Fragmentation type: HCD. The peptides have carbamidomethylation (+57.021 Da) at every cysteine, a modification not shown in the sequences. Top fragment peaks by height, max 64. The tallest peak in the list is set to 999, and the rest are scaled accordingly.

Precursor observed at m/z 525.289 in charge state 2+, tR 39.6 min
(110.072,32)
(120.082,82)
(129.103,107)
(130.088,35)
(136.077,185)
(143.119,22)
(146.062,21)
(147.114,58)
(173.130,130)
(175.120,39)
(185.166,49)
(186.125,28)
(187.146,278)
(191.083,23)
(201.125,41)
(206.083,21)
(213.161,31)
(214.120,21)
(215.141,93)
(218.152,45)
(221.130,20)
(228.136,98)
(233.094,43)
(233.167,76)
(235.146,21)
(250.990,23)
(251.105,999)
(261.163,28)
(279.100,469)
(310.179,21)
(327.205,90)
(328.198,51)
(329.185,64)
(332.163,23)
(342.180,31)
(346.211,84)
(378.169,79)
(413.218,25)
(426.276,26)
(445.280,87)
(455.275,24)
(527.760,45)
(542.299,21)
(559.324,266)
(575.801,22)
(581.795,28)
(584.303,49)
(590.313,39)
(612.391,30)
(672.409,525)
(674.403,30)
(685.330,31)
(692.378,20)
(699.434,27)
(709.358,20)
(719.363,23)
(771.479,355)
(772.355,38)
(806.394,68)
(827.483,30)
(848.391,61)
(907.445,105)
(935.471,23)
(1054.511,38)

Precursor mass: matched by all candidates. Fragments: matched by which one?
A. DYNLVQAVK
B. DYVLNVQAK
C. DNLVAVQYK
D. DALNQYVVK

Pick B, DYVLNVQAK. Matched fragment ions of the b and y series: 4 for A, 9 for B, 2 for C and 1 for D.

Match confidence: 0.99
Ions assigned: 147.114 [y1 +K], 218.152 [y2 +A], 346.211 [y3 +Q], 445.280 [y4 +V], 559.324 [y5 +N], 672.409 [y6 +L], 771.479 [y7 +V], 279.100 [b2 +DY], 378.169 [b3 +V], 129.103 [y1-H2O], 130.088 [y1-NH3], 201.125 [y2-NH3], 329.185 [y3-NH3], 542.299 [y5-NH3], 328.198 [y6-NH3(2+)], 251.105 [a2], 185.166 [int. VL-CO], 186.125 [int. NV-CO], 213.161 [int. VL], 214.120 [int. NV], 228.136 [int. LN], 327.205 [int. VLN], 342.180 [int. NVQ], 413.218 [int. NVQA], 426.276 [int. VLNV], 136.077 [Imm-Y]